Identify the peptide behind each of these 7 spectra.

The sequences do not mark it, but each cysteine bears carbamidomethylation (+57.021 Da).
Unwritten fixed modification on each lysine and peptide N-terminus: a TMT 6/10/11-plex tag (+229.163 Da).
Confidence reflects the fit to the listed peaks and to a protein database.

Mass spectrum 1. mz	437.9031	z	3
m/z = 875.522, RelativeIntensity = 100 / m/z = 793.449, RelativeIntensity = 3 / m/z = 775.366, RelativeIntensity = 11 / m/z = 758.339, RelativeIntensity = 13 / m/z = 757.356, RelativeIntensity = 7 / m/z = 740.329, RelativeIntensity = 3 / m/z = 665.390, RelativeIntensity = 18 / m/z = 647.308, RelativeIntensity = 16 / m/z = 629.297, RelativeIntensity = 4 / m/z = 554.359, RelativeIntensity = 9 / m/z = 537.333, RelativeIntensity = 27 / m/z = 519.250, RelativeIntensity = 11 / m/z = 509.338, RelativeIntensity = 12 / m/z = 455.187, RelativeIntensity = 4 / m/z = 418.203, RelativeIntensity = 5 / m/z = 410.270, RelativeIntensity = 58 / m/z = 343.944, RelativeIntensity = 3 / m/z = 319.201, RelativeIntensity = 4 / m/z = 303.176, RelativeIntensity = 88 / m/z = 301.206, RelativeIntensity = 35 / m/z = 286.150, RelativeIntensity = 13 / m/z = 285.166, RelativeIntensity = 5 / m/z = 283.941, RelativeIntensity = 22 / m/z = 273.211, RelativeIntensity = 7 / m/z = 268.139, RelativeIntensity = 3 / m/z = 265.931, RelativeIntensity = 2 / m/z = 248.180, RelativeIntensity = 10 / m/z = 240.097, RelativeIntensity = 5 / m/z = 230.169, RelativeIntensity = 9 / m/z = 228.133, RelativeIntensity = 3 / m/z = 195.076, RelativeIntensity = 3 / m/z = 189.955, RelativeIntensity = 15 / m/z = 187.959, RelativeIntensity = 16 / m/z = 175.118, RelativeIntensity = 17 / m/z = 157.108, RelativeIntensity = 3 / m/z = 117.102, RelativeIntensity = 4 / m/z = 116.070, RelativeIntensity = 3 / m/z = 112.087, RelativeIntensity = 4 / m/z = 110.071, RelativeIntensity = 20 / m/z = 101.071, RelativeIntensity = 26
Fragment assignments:
- 175.118: y1+ +R
- 303.176: y2+ +Q
- 418.203: y3+ +D
- 519.250: y4+ +T
- 647.308: y5+ +Q
- 775.366: y6+ +Q
- 301.206: b1+ +A
- 537.333: b3+ +HV
- 665.390: b4+ +Q
- 793.449: b5+ +Q
- 157.108: y1-H2O+
- 285.166: y2-H2O+
- 286.150: y2-NH3+
- 629.297: y5-H2O+
- 757.356: y6-H2O+
- 758.339: y6-NH3+
- 273.211: a1+
- 410.270: a2+
- 509.338: a3+
- 228.133: internal VQ
- 101.071: immonium Q
- 110.071: immonium H
- 112.087: immonium R-NH3
- 230.169: whole tag
Proposed peptides:
  AHVQQTDQR, 99%
Backbone bonds with an ion: 7 of 8
Neutral mass: 1310.687 Da
Residues the ladder does not order: H2-V3

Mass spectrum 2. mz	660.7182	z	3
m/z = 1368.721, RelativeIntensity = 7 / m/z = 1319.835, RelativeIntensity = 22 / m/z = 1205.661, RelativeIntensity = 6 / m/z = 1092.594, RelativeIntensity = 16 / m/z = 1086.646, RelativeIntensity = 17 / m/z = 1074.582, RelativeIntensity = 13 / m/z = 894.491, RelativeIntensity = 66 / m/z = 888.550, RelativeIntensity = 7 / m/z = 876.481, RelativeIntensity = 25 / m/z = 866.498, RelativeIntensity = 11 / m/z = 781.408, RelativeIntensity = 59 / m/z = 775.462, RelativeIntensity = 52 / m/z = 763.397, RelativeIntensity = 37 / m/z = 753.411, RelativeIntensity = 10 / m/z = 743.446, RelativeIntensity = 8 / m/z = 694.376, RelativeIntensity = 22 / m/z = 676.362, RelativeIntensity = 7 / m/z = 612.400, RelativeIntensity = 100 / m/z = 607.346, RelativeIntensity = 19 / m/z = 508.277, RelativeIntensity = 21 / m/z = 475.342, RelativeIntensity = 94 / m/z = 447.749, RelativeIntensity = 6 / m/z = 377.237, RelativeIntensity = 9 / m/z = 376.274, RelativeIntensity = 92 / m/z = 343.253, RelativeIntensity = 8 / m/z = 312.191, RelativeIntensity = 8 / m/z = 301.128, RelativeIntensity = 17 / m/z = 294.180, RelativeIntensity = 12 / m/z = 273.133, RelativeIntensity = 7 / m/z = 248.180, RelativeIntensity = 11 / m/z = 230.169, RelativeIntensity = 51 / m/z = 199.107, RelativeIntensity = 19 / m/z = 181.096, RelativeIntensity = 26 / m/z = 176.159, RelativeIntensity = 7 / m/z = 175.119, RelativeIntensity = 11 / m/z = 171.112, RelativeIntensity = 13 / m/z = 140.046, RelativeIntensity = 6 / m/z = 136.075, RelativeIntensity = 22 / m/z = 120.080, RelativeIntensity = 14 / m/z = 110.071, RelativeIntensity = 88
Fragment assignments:
- 376.274: y1+ +K
- 475.342: y2+ +V
- 612.400: y3+ +H
- 775.462: y4+ +Y
- 888.550: y5+ +I
- 1086.646: y7+ +PT
- 377.237: b1+ +F
- 508.277: b2+ +M
- 607.346: b3+ +V
- 694.376: b4+ +S
- 781.408: b5+ +S
- 894.491: b6+ +L
- 1092.594: b8+ +PT
- 676.362: b4-H2O+
- 763.397: b5-H2O+
- 876.481: b6-H2O+
- 1074.582: b8-H2O+
- 753.411: a5+
- 866.498: a6+
- 171.112: internal PT-CO
- 181.096: internal PT-H2O
- 199.107: internal PT
- 273.133: internal YH-CO
- 294.180: internal LPT-H2O
- 301.128: internal YH
- 312.191: internal LPT
- 110.071: immonium H
- 120.080: immonium F
- 136.075: immonium Y
- 230.169: whole tag
Proposed peptides:
  FMVSSLPTIYHVK, 99%
Backbone bonds with an ion: 11 of 12
Neutral mass: 1979.133 Da
Residues the ladder does not order: P7-T8

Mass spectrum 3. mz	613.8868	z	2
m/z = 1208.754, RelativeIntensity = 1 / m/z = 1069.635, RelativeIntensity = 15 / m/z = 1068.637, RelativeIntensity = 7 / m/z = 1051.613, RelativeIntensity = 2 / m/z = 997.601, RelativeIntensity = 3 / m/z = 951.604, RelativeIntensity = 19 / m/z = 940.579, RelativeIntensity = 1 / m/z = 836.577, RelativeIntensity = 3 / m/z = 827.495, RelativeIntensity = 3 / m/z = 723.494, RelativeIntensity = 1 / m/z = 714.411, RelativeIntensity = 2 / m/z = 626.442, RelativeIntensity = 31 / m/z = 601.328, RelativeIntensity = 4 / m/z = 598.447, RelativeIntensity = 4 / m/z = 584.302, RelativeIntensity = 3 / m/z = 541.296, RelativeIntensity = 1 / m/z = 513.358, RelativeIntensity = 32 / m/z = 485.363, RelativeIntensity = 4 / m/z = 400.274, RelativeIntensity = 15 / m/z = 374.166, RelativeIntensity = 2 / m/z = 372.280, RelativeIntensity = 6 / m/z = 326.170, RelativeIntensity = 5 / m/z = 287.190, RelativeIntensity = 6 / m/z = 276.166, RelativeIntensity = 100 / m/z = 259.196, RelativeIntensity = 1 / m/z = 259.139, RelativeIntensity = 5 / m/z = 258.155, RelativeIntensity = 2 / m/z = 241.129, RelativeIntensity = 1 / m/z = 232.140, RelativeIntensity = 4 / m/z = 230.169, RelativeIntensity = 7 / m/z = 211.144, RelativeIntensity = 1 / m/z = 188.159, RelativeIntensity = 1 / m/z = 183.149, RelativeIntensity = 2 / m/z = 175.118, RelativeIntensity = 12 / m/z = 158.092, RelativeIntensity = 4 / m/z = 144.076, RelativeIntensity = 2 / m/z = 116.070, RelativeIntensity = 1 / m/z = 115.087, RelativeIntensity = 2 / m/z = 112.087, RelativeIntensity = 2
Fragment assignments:
- 175.118: y1+ +R
- 276.166: y2+ +T
- 601.328: y5+ +PLD
- 714.411: y6+ +L
- 827.495: y7+ +L
- 940.579: y8+ +L
- 287.190: b1+ +G
- 400.274: b2+ +L
- 513.358: b3+ +L
- 626.442: b4+ +L
- 723.494: b5+ +P
- 836.577: b6+ +L
- 951.604: b7+ +D
- 158.092: y1-NH3+
- 258.155: y2-H2O+
- 259.139: y2-NH3+
- 374.166: y3-NH3+
- 584.302: y5-NH3+
- 259.196: a1+
- 372.280: a2+
- 485.363: a3+
- 598.447: a4+
- 183.149: internal LP-CO
- 211.144: internal LP
- 326.170: internal PLD
- 112.087: immonium R-NH3
- 230.169: whole tag
Proposed peptides:
  GLLLPLDTR, 99%
Backbone bonds with an ion: 8 of 8
Neutral mass: 1225.759 Da
Residues the ladder does not order: none

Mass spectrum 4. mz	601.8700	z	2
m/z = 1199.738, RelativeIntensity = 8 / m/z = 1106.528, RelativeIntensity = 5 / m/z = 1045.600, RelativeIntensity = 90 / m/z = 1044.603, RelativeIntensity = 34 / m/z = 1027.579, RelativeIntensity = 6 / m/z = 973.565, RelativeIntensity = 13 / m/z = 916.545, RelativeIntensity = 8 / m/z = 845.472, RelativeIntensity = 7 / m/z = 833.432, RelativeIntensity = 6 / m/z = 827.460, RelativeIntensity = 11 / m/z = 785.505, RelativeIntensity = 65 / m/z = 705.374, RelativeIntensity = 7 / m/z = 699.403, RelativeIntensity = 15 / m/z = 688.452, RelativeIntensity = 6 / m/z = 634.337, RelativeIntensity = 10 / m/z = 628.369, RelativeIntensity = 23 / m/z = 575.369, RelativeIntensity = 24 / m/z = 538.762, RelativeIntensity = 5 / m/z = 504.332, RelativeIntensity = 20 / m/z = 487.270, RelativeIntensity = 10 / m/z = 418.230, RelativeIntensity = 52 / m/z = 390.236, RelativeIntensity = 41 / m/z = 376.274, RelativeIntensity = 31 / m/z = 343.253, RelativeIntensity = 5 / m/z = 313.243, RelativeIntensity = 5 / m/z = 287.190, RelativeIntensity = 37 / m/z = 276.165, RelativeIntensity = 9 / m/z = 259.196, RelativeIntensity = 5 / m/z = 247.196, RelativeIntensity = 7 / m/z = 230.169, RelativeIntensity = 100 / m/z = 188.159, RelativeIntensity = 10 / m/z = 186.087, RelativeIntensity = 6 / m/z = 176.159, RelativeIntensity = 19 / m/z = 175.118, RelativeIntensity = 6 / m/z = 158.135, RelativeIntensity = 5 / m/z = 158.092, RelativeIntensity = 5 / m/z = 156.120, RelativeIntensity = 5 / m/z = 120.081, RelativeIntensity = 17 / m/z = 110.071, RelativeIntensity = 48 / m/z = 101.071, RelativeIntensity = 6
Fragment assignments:
- 376.274: y1+ +K
- 504.332: y2+ +Q
- 575.369: y3+ +A
- 688.452: y4+ +L
- 785.505: y5+ +P
- 916.545: y6+ +M
- 287.190: b1+ +G
- 418.230: b2+ +M
- 628.369: b4+ +PL
- 699.403: b5+ +A
- 827.460: b6+ +Q
- 259.196: a1+
- 390.236: a2+
- 101.071: immonium Q
- 230.169: whole tag
Proposed peptides:
  GMPLAQK, 99%
Backbone bonds with an ion: 6 of 6
Neutral mass: 1201.725 Da
Residues the ladder does not order: none

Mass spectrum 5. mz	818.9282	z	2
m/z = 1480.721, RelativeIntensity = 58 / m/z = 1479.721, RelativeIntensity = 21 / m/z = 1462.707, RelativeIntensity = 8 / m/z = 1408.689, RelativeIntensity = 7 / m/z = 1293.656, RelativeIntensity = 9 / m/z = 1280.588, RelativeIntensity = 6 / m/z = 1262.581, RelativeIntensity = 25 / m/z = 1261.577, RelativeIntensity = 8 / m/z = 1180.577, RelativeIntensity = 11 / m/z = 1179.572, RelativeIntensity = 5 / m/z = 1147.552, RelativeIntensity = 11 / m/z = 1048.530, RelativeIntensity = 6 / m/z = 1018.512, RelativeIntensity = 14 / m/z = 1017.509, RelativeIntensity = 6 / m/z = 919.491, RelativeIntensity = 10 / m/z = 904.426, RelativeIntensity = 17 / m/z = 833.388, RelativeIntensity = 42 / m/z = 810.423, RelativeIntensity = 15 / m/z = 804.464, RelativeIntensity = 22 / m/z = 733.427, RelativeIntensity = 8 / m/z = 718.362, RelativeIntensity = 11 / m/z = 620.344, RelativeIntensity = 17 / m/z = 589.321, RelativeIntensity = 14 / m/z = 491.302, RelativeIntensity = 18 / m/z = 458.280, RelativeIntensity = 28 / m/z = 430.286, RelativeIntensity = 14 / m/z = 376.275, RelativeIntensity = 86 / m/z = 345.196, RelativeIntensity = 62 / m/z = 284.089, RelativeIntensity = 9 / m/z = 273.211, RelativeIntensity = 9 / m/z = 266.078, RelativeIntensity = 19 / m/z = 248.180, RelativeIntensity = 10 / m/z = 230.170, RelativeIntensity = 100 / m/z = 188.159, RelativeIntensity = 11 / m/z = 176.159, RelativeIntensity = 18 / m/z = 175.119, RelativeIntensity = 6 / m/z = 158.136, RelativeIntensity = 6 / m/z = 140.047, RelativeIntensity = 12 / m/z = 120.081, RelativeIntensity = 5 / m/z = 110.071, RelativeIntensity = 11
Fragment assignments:
- 376.275: y1+ +K
- 491.302: y2+ +D
- 620.344: y3+ +E
- 733.427: y4+ +I
- 804.464: y5+ +A
- 919.491: y6+ +D
- 1048.530: y7+ +E
- 1179.572: y8+ +M
- 345.196: b1+ +D
- 458.280: b2+ +I
- 589.321: b3+ +M
- 718.362: b4+ +E
- 833.388: b5+ +D
- 904.426: b6+ +A
- 1017.509: b7+ +I
- 1261.577: b9+ +ED
- 430.286: a2+
- 230.170: whole tag
Proposed peptides:
  DIMEDAIEDK, 99%
Backbone bonds with an ion: 9 of 9
Neutral mass: 1635.842 Da
Residues the ladder does not order: none

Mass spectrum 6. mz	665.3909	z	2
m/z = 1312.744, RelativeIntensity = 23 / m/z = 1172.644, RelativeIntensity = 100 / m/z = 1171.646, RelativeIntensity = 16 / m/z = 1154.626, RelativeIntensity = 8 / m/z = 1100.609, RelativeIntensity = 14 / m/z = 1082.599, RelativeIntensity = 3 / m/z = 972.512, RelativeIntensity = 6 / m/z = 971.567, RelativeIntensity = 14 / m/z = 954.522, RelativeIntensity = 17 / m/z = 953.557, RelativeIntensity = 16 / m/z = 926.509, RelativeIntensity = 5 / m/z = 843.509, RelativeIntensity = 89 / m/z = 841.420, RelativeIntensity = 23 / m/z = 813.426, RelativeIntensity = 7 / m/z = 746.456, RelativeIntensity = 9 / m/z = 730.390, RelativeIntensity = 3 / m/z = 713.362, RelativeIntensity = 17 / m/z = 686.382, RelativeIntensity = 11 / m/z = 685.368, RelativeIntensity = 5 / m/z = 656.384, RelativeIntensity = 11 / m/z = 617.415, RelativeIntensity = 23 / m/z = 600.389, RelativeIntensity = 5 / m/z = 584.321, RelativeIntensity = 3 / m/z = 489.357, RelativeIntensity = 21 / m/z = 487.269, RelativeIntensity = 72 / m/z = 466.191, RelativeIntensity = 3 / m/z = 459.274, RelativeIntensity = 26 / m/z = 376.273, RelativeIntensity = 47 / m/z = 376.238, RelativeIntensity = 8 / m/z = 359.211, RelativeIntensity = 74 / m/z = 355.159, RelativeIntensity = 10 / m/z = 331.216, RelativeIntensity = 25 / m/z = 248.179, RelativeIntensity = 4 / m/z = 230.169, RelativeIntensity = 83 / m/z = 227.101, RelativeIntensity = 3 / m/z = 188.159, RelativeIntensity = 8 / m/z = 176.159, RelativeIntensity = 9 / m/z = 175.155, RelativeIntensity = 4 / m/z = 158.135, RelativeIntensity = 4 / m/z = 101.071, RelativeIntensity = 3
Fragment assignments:
- 376.273: y1+ +K
- 489.357: y2+ +L
- 617.415: y3+ +Q
- 746.456: y4+ +E
- 843.509: y5+ +P
- 971.567: y6+ +Q
- 359.211: b1+ +E
- 487.269: b2+ +Q
- 584.321: b3+ +P
- 713.362: b4+ +E
- 841.420: b5+ +Q
- 600.389: y3-NH3+
- 953.557: y6-H2O+
- 331.216: a1+
- 459.274: a2+
- 685.368: a4+
- 813.426: a5+
- 656.384: prec-H2O++
- 227.101: internal PE
- 355.159: internal QPE
- 101.071: immonium Q
- 230.169: whole tag
Proposed peptides:
  EQPEQLK, 99%
Backbone bonds with an ion: 6 of 6
Neutral mass: 1328.767 Da
Residues the ladder does not order: none

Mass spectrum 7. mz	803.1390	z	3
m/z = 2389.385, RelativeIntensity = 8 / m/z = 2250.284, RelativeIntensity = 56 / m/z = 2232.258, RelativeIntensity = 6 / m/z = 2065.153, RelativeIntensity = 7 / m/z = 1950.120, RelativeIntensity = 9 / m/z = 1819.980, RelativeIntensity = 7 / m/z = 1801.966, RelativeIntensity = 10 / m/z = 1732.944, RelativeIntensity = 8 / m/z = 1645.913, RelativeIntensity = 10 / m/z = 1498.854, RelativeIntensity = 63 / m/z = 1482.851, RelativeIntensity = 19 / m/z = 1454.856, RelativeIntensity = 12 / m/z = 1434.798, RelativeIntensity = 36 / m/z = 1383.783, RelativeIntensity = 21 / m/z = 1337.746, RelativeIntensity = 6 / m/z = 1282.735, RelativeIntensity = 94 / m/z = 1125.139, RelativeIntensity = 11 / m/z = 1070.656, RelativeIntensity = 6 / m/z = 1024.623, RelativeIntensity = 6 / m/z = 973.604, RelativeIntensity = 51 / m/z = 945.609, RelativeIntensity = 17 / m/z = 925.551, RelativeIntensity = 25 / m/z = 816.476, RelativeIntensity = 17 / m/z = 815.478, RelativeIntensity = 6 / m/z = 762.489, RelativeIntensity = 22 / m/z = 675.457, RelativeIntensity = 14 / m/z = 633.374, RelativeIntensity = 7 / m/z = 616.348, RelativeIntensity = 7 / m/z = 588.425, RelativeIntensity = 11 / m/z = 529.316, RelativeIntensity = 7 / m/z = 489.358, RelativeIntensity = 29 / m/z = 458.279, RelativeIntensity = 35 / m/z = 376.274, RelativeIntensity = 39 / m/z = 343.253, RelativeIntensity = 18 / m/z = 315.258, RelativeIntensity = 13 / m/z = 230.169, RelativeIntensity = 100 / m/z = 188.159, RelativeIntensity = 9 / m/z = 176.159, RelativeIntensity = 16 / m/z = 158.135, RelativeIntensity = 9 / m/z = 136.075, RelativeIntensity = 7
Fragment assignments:
- 376.274: y1+ +K
- 489.358: y2+ +L
- 588.425: y3+ +V
- 675.457: y4+ +S
- 762.489: y5+ +S
- 925.551: y6+ +Y
- 1024.623: y7+ +V
- 1337.746: y10+ +PDT
- 1434.798: y11+ +P
- 1950.120: y14+ +ASK
- 2065.153: y15+ +D
- 343.253: b1+ +I
- 458.279: b2+ +D
- 529.316: b3+ +A
- 616.348: b4+ +S
- 973.604: b5+ +K
- 1070.656: b6+ +P
- 1282.735: b8+ +PD
- 1383.783: b9+ +T
- 1482.851: b10+ +V
- 1645.913: b11+ +Y
- 1732.944: b12+ +S
- 1819.980: b13+ +S
- 1801.966: b13-H2O+
- 315.258: a1+
- 945.609: a5+
- 1454.856: a10+
- 136.075: immonium Y
- 230.169: whole tag
Proposed peptides:
  IDASKPPDTVYSSVLK, 99%
Backbone bonds with an ion: 14 of 15
Neutral mass: 2406.395 Da
Residues the ladder does not order: P7-D8

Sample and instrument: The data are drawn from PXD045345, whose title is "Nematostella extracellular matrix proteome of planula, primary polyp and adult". Species of origin: Nematostella vectensis. The sample was digested using trypsin. Spectrometer: Q Exactive.